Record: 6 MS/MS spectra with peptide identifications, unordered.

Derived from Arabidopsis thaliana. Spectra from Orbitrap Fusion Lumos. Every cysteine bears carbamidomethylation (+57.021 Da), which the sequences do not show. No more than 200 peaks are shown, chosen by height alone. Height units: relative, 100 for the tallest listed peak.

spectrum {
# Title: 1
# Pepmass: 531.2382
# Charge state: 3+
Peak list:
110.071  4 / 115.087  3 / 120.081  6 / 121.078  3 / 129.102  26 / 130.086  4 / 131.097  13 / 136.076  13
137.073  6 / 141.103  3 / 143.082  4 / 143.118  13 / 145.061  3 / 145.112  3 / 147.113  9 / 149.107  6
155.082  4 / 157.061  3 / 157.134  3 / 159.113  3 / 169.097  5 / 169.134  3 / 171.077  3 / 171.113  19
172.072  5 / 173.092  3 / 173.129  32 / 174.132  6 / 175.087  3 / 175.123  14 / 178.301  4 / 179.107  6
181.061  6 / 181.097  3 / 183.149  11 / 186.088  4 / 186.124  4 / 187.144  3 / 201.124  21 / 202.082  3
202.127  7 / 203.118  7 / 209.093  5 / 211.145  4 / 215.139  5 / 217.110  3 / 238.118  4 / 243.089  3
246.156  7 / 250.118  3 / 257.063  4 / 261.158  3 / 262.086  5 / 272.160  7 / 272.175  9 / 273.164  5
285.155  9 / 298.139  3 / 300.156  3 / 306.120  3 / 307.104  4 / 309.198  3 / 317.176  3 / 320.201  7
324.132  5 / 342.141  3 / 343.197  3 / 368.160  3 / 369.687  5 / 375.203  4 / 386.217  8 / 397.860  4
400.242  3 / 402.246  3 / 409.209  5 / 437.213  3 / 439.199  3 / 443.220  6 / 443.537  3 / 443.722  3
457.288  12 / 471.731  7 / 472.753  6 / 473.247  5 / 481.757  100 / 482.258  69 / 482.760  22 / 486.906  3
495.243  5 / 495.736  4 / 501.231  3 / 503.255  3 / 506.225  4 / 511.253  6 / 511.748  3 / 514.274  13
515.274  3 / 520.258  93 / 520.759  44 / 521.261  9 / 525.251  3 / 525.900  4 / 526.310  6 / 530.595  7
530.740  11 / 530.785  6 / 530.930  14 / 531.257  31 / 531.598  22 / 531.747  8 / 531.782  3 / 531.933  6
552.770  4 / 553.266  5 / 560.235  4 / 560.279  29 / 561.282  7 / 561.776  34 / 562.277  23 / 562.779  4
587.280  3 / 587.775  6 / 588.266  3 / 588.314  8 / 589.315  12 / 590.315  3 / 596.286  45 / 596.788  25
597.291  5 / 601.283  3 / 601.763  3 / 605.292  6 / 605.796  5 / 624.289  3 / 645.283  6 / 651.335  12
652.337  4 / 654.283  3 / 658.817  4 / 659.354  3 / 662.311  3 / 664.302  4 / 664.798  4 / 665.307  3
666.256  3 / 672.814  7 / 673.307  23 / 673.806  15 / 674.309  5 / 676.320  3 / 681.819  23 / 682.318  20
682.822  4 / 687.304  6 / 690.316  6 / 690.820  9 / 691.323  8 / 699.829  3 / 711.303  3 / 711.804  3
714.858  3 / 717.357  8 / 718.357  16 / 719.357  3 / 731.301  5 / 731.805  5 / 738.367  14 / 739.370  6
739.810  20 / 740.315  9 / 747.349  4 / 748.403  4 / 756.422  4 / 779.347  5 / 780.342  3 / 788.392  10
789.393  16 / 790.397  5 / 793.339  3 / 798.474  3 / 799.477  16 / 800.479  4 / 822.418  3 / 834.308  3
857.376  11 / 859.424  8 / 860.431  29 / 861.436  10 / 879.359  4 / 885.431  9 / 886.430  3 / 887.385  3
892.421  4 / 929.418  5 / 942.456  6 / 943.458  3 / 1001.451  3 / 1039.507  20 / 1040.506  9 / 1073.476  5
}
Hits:
1. LGNST[+79.9663]PGFSHQNPR: 95%
Fragment annotation:
imm. H 110.071
imm. F 120.081
a2 143.118
b2 171.113
y1 175.123
y2 272.175
b3 285.155
y6²⁺ 369.687
y3 386.217
y7²⁺ 443.220
y7²⁺ 13C 443.722
y8²⁺ 471.731
y9-H2O²⁺ 511.253
y9-NH3²⁺ 511.748
y4 514.274
y4 13C 515.274
y9²⁺ 520.258
y9²⁺ 13C 520.759
y9²⁺ 13C2 521.261
y10-H3PO4²⁺ 561.776
y10-H3PO4²⁺ 13C 562.277
y10-H3PO4²⁺ 13C2 562.779
y10-H2O²⁺ 601.763
y11-H3PO4²⁺ 605.292
y11-H3PO4²⁺ 13C 605.796
y11-H2O²⁺ 645.283
y5 651.335
y5 13C 652.337
y11²⁺ 654.283
y12-H3PO4²⁺ 662.311
y13-H3PO4²⁺ 690.820
y13-H3PO4²⁺ 13C 691.323
y12²⁺ 711.303
y12²⁺ 13C 711.804
y13-NH3²⁺ 731.301
y13-NH3²⁺ 13C 731.805
y6 738.367
y6 13C 739.370
y13²⁺ 739.810
y13²⁺ 13C 740.315
y7 885.431
y7 13C 886.430
y8 942.456
y8 13C 943.458
y9 1039.507
y9 13C 1040.506

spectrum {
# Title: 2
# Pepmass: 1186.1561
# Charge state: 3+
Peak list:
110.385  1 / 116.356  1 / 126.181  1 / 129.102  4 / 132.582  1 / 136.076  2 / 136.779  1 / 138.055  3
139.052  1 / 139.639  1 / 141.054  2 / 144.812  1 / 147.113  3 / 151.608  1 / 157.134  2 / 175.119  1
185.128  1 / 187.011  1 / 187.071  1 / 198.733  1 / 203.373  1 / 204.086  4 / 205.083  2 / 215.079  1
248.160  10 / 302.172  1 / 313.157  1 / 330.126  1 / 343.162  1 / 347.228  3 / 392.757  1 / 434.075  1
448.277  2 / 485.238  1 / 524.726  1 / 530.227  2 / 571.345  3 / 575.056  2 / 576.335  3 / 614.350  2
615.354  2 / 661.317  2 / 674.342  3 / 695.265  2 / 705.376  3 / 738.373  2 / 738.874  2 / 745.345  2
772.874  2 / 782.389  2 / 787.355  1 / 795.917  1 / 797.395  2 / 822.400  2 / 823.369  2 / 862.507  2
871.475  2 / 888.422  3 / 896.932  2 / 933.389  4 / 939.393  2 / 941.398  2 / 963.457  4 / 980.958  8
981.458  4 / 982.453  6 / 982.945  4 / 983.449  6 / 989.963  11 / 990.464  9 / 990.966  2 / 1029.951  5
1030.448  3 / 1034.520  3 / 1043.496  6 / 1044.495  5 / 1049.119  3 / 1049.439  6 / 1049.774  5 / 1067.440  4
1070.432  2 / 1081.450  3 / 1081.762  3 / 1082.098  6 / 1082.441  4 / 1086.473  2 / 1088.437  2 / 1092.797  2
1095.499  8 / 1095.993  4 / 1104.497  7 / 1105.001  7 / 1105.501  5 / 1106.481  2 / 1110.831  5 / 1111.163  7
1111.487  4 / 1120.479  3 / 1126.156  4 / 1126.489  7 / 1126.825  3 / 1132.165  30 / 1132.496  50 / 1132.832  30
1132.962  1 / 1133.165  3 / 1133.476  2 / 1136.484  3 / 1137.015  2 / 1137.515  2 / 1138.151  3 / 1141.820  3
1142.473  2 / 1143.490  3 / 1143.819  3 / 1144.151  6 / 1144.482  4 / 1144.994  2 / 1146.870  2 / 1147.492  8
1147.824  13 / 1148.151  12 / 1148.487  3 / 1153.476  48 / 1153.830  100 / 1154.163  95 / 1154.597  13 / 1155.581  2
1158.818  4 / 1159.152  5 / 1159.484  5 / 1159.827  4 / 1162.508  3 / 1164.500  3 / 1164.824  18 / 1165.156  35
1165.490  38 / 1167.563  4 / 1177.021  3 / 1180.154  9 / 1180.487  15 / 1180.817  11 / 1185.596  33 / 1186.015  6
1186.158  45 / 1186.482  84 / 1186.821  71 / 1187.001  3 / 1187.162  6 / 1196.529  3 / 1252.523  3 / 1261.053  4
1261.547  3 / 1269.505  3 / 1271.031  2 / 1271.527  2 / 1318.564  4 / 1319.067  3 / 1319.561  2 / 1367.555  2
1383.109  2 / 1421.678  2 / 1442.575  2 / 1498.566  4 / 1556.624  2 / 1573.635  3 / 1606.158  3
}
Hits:
1. ALESM[+15.9949]M[+15.9949]KDESDGGDGETES[+79.9663]QRLDEEEQTVTK: 85%
2. ALESM[+15.9949]M[+15.9949]KDESDGGDGET[+79.9663]ESQRLDEEEQTVTK: 10%
Localization is not certain.
Fragment annotation (top candidate):
y1-H2O 129.102
y1 147.113
a2 157.134
b2 185.128
y2 248.160
internal TVT 302.172
y3 347.228
y4 448.277
b5-H2O 530.227
y5 576.335
y11²⁺ 674.342
b6 695.265
y6 705.376
y12²⁺ 738.373
y12²⁺ 13C 738.874
y13-H3PO4²⁺ 772.874
b7 823.369
y8 963.457
y17-H3PO4²⁺ 980.958
y17-H3PO4²⁺ 13C 981.458
y17²⁺ 1029.951
y17²⁺ 13C 1030.448
b9-H2O 1049.439
b9 1067.440
y28³⁺ 1081.762
y28³⁺ 13C 1082.098
y28³⁺ 13C2 1082.441
y20-H3PO4²⁺ 1095.499
y20-H3PO4²⁺ 13C 1095.993
precursor-CH4SO³⁺ 1164.824
precursor-CH4SO³⁺ 13C 1165.156
precursor-CH4SO³⁺ 13C2 1165.490
precursor-H2O³⁺ 1180.154
precursor-H2O³⁺ 13C 1180.487
precursor-H2O³⁺ 13C2 1180.817
precursor³⁺ 1186.158
precursor³⁺ 13C 1186.482
precursor³⁺ 13C2 1186.821
precursor³⁺ 13C3 1187.162
y22-H3PO4²⁺ 1196.529
y23-H3PO4²⁺ 1261.053
y23-H3PO4²⁺ 13C 1261.547
b11 1269.505
y24-H3PO4²⁺ 1318.564
y24-H3PO4²⁺ 13C 1319.067
y24-H3PO4²⁺ 13C2 1319.561
y24²⁺ 1367.555
b14 1498.566
b28-H3PO4²⁺ 1556.624
b29-H3PO4²⁺ 1606.158

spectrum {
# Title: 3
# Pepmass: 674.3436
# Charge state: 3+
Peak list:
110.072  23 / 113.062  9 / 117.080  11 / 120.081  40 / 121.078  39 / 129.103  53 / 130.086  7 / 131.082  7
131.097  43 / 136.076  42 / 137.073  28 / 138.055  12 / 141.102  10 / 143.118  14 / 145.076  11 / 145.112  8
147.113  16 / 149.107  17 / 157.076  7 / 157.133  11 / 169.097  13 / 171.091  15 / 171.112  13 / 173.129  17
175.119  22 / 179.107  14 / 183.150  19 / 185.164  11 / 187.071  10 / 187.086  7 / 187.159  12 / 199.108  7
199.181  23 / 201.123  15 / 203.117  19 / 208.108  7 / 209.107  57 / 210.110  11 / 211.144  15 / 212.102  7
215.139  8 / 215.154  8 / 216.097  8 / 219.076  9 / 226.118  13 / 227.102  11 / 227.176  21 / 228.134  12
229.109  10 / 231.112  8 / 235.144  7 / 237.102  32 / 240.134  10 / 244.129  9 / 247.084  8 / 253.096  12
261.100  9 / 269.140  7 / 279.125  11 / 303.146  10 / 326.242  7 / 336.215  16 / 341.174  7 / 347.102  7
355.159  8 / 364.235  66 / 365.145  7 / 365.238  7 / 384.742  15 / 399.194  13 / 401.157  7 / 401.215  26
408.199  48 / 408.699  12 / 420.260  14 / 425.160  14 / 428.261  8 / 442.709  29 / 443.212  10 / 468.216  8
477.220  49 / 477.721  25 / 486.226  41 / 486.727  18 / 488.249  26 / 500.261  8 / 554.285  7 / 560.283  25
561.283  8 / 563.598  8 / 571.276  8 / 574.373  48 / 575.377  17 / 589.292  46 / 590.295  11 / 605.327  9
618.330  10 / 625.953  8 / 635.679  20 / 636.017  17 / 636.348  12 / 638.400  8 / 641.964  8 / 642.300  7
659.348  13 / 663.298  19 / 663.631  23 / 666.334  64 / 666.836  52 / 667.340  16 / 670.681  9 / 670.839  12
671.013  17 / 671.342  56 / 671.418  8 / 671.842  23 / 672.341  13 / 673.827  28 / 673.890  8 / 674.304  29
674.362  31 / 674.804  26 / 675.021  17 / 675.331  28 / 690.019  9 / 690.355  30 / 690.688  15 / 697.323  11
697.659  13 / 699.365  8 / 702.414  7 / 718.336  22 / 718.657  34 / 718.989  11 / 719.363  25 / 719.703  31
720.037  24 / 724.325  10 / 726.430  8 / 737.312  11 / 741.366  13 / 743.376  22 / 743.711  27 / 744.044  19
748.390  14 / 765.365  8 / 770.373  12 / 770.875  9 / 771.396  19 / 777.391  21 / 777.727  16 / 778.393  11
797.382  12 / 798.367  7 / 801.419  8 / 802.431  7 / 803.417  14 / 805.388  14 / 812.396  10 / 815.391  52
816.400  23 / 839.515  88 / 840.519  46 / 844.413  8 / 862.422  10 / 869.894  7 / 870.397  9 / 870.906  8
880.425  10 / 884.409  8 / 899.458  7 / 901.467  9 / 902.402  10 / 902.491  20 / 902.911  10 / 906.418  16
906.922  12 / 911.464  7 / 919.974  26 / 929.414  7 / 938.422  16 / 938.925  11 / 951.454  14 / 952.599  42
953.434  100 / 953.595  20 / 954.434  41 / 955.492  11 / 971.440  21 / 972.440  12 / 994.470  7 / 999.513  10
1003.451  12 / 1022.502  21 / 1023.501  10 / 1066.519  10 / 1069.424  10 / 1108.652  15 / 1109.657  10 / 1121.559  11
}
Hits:
1. LIHPLPPALSS[+79.9663]PETSPER: 95%
Fragment annotation:
imm. H 110.072
y1 175.119
a2 199.181
b2 227.176
b6²⁺ 336.215
b3 364.235
b3 13C 365.238
b7²⁺ 384.742
y7-H2O²⁺ 399.194
y3 401.215
y7²⁺ 408.199
y7²⁺ 13C 408.699
b8²⁺ 420.260
y8-H3PO4²⁺ 442.709
y8-H3PO4²⁺ 13C 443.212
y9-H3PO4²⁺ 486.226
y9-H3PO4²⁺ 13C 486.727
y4 488.249
b5 574.373
b5 13C 575.377
y5 589.292
y5 13C 590.295
b6 671.418
y6 718.336
y13²⁺ 724.325
y7-H2O 797.382
y7-NH3 798.367
y7 815.391
y7 13C 816.400
b8 839.515
b8 13C 840.519
y8-H3PO4 884.409
b9 952.599
b9 13C 953.595
y9-H3PO4 971.440
y9-H3PO4 13C 972.440
y9 1069.424
b11-H3PO4 1108.652
b11-H3PO4 13C 1109.657

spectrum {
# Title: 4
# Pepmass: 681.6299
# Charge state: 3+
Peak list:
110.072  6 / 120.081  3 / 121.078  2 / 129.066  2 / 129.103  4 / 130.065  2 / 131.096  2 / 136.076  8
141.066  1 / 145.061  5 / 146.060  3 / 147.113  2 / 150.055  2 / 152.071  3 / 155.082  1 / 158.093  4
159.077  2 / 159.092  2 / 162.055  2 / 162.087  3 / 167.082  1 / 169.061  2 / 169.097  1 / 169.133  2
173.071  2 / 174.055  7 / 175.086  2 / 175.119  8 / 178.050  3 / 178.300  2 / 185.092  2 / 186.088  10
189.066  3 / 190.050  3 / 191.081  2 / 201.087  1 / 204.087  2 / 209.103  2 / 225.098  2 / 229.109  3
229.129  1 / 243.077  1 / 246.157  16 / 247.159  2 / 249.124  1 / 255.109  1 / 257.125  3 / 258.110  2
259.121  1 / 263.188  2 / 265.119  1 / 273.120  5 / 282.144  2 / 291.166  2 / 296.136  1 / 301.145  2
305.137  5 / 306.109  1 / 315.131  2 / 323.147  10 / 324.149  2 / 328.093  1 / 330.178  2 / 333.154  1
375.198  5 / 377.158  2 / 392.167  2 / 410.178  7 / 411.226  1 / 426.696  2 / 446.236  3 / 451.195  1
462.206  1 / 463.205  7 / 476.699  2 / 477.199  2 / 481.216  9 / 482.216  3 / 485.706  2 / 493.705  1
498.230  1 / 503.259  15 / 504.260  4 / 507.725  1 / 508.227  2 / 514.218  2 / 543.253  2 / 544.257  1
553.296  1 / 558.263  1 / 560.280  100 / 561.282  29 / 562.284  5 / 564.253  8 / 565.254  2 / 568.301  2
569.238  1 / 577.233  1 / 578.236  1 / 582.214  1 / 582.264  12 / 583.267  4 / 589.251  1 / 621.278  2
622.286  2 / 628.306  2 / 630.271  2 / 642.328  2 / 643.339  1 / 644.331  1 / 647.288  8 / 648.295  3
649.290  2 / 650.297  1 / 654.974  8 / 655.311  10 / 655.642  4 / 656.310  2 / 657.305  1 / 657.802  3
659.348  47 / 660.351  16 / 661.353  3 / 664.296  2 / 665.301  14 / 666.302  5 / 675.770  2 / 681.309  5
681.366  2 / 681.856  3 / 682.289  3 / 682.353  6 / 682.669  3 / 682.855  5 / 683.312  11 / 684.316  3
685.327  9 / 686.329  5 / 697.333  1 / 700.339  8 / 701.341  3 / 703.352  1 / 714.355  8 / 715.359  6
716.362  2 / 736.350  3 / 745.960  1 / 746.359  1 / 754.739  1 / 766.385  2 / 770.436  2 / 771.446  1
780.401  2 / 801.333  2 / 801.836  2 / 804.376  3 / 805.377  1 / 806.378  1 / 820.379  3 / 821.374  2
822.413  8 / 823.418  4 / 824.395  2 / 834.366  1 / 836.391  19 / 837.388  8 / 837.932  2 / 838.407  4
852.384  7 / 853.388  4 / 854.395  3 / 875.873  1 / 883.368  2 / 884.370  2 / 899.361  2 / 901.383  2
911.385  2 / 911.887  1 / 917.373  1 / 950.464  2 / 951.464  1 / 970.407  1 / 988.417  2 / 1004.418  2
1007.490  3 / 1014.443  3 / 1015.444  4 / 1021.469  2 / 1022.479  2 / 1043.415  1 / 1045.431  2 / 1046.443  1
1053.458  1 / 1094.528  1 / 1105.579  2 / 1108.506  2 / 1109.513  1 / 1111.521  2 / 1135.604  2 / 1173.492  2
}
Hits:
1. NAHSATTWS[+79.9663]GQYVGGAEAR: 95%
Fragment annotation:
imm. H 110.072
internal GA 129.066
imm. Y 136.076
internal SA-H2O 141.066
a2 158.093
internal SA 159.077
imm. W 159.092
b2-NH3 169.061
y1 175.119
b2 186.088
internal AE 201.087
internal AH 209.103
internal HS 225.098
y2-NH3 229.129
y2 246.157
y2 13C 247.159
internal GAE 258.110
internal AHS 296.136
b3-H2O 305.137
internal GGAE 315.131
b3 323.147
b3 13C 324.149
y7²⁺ 330.178
b7-H2O²⁺ 333.154
y3 375.198
b4-H2O 392.167
b4 410.178
y4 446.236
b5-H2O 463.205
b5 481.216
b5 13C 482.216
y5 503.259
y5 13C 504.260
y6-NH3 543.253
y6-NH3 13C 544.257
y6 560.280
y6 13C 561.282
y6 13C2 562.284
b6-H2O 564.253
b6-H2O 13C 565.254
b6 582.264
b6 13C 583.267
a7 655.311
a7 13C 656.310
a7 13C2 657.305
y7 659.348
y7 13C 660.351
y7 13C2 661.353
b7-H2O 665.301
b7-H2O 13C 666.302
b7 683.312
b7 13C 684.316
y8 822.413
y8 13C 823.418
b17²⁺ 899.361
y9 950.464
y9 13C 951.464
y10 1007.490

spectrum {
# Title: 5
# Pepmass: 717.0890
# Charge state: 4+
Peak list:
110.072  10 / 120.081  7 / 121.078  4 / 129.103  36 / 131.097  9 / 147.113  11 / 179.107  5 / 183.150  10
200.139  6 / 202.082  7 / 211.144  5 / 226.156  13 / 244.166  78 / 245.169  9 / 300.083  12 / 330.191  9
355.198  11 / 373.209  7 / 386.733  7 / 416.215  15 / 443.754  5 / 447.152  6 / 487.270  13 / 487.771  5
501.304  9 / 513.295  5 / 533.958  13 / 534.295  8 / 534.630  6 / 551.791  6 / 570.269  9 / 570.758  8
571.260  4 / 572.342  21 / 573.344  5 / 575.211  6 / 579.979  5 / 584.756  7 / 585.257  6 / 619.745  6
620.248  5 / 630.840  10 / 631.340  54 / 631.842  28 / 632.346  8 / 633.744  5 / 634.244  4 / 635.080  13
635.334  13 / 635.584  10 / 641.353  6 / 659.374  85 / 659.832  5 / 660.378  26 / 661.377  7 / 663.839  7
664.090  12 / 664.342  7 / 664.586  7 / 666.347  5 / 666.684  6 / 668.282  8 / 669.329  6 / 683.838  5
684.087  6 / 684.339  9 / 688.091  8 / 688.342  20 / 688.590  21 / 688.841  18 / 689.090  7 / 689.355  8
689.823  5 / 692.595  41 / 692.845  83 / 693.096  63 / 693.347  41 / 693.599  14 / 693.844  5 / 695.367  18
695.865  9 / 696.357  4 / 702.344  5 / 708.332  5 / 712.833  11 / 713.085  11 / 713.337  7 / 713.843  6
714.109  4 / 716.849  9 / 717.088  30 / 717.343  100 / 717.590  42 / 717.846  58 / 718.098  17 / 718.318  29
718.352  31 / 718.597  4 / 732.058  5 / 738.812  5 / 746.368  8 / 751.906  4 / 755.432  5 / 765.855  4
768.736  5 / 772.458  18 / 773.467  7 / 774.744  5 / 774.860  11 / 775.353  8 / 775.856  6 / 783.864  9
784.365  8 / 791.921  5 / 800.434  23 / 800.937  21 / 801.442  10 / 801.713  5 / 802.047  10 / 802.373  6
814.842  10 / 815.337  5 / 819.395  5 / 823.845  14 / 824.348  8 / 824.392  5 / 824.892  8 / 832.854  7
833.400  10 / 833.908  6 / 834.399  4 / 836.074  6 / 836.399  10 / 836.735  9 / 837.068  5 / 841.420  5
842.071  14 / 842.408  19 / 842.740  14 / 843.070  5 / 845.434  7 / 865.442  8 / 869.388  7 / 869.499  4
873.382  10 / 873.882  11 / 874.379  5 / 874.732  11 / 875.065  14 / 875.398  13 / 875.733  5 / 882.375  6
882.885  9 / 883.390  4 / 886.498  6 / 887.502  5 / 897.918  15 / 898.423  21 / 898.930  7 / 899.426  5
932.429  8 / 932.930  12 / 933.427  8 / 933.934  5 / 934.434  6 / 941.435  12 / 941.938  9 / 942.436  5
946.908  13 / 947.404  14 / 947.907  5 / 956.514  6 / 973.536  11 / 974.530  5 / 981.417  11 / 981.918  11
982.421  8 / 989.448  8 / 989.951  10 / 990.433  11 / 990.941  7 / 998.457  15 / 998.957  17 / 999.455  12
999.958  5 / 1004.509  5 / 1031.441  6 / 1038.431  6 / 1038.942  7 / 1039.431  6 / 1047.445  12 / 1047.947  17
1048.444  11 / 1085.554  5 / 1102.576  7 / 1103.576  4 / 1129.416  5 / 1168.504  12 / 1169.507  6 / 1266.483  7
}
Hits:
1. DDS[+79.9663]FQKVNDHPISTVESNLSAKEPK: 99%
Fragment annotation:
imm. H 110.072
imm. F 120.081
y1-H2O 129.103
y1 147.113
internal PI-CO 183.150
internal AK 200.139
internal SN 202.082
internal PI 211.144
y2-H2O 226.156
y2 244.166
y2 13C 245.169
b3-H3PO4 300.083
y6²⁺ 330.191
y3-H2O 355.198
y3 373.209
y7²⁺ 386.733
internal SAKE 416.215
y8²⁺ 443.754
b4-H3PO4 447.152
y9²⁺ 487.270
y9²⁺ 13C 487.771
y4 501.304
y15³⁺ 533.958
y15³⁺ 13C 534.295
y15³⁺ 13C2 534.630
y10²⁺ 551.791
y5 572.342
y5 13C 573.344
b5-H3PO4 575.211
b10-H3PO4²⁺ 584.756
b10-H3PO4²⁺ 13C 585.257
b10²⁺ 633.744
b10²⁺ 13C 634.244
y6 659.374
y6 13C 660.378
y6 13C2 661.377
y24⁴⁺ 688.342
y24⁴⁺ 13C 688.590
y24⁴⁺ 13C2 688.841
y24⁴⁺ 13C3 689.090
b12-H3PO4²⁺ 689.823
precursor-H3PO4⁴⁺ 692.595
precursor-H3PO4⁴⁺ 13C 692.845
precursor-H3PO4⁴⁺ 13C2 693.096
precursor-H3PO4⁴⁺ 13C3 693.347
y13²⁺ 695.367
y13²⁺ 13C 695.865
y13²⁺ 13C2 696.357
precursor-NH3⁴⁺ 712.833
precursor-NH3⁴⁺ 13C 713.085
precursor-NH3⁴⁺ 13C2 713.337
precursor⁴⁺ 717.088
precursor⁴⁺ 13C 717.343
precursor⁴⁺ 13C2 717.590
precursor⁴⁺ 13C3 717.846
b12²⁺ 738.812
y14²⁺ 751.906
y7-NH3 755.432
y7 772.458
y7 13C 773.467
b14-H3PO4²⁺ 783.864
b14-H3PO4²⁺ 13C 784.365
y15-NH3²⁺ 791.921
y15²⁺ 800.434
y15²⁺ 13C 800.937
y15²⁺ 13C2 801.442
b14-H2O²⁺ 823.845
b14-H2O²⁺ 13C 824.348
b14²⁺ 832.854
b15-H3PO4²⁺ 833.400
b15-H3PO4²⁺ 13C 833.908
b15-H3PO4²⁺ 13C2 834.399
b15-H2O²⁺ 873.382
b15-H2O²⁺ 13C 873.882
b15-H2O²⁺ 13C2 874.379
b23³⁺ 874.732
b23³⁺ 13C 875.065
b23³⁺ 13C2 875.398
b23³⁺ 13C3 875.733
y8 886.498
y8 13C 887.502
b16-H3PO4²⁺ 897.918
b16-H3PO4²⁺ 13C 898.423
b16-H3PO4²⁺ 13C2 898.930
b16-H3PO4²⁺ 13C3 899.426
b17-H3PO4²⁺ 941.435
b17-H3PO4²⁺ 13C 941.938
b17-H3PO4²⁺ 13C2 942.436
b16²⁺ 946.908
b16²⁺ 13C 947.404
b16²⁺ 13C2 947.907
y9-NH3 956.514
y9 973.536
y9 13C 974.530
b17-H2O²⁺ 981.417
b17-H2O²⁺ 13C 981.918
b17-H2O²⁺ 13C2 982.421
b17²⁺ 990.433
b17²⁺ 13C 990.941
b18-H3PO4²⁺ 998.457
b18-H3PO4²⁺ 13C 998.957
b18-H3PO4²⁺ 13C2 999.455
b18-H3PO4²⁺ 13C3 999.958
b9-H3PO4 1031.441
b18-H2O²⁺ 1038.431
b18-H2O²⁺ 13C 1038.942
b18-H2O²⁺ 13C2 1039.431
b18²⁺ 1047.445
b18²⁺ 13C 1047.947
b18²⁺ 13C2 1048.444
y10-NH3 1085.554
y10 1102.576
y10 13C 1103.576
b9 1129.416
b10-H3PO4 1168.504
b10-H3PO4 13C 1169.507
b10 1266.483

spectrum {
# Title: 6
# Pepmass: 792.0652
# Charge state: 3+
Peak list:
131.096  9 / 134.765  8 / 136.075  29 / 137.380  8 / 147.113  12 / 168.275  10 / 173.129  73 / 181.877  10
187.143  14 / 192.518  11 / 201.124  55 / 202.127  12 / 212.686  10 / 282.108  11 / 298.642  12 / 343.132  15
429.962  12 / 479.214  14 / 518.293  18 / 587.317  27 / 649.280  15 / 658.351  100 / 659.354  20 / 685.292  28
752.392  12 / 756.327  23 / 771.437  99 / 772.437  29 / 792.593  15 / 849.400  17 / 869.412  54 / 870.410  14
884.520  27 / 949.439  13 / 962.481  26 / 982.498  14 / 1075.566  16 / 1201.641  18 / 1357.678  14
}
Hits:
1. SLYDLQELLDTTIIAS[+79.9663]SGNLK: 90%
2. SLYDLQELLDTTIIASS[+79.9663]GNLK: 5%
Localization is not certain.
Fragment annotation (top candidate):
imm. Y 136.075
y1 147.113
a2 173.129
b2 201.124
b2 13C 202.127
b4 479.214
y5 518.293
y6-H3PO4 587.317
y7-H3PO4 658.351
y7-H3PO4 13C 659.354
y6 685.292
y7 756.327
y8-H3PO4 771.437
y8-H3PO4 13C 772.437
b7 849.400
y8 869.412
y8 13C 870.410
y9-H3PO4 884.520
b8 962.481
y9 982.498
b9 1075.566
y12-H3PO4 1201.641